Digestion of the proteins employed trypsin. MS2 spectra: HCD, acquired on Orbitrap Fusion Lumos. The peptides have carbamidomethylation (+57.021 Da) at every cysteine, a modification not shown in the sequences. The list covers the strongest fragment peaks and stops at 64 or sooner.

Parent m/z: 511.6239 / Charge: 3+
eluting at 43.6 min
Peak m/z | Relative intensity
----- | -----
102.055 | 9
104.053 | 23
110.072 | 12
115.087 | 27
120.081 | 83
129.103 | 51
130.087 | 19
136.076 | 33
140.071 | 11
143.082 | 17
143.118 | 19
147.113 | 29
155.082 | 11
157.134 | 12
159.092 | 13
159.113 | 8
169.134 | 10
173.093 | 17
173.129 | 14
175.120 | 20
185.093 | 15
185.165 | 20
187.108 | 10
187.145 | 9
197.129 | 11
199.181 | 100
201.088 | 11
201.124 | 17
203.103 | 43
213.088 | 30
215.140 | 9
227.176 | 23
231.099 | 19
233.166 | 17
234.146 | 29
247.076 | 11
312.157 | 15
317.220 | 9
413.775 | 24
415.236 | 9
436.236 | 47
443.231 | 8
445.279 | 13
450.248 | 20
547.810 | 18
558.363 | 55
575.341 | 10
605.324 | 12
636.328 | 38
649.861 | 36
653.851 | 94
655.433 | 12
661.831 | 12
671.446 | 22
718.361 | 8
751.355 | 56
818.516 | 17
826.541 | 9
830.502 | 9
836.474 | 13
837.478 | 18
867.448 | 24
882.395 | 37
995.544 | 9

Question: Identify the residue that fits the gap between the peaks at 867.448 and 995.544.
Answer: That is a gap of 128.096, so it matches lysine (K) (residue mass 128.095).

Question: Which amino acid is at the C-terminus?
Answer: Lysine [K].

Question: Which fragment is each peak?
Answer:
  147.11 y1 +K
  234.15 y2 +S
  575.34 y5 +VLE
  867.45 y7 +YE
  995.54 y8 +K
  547.81 y9(2+) +V
  605.32 y10(2+) +D
  653.85 y11(2+) +P
  436.24 y11(3+)
  227.18 b2 +LI
  129.10 y1-H2O
  130.09 y1-NH3
  173.09 y3-H2O(2+)
  199.18 a2
  312.16 int. PDV
  102.06 imm E
  136.08 imm Y

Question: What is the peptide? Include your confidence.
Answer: LIPDVKYEVLESK
Match confidence: almost certain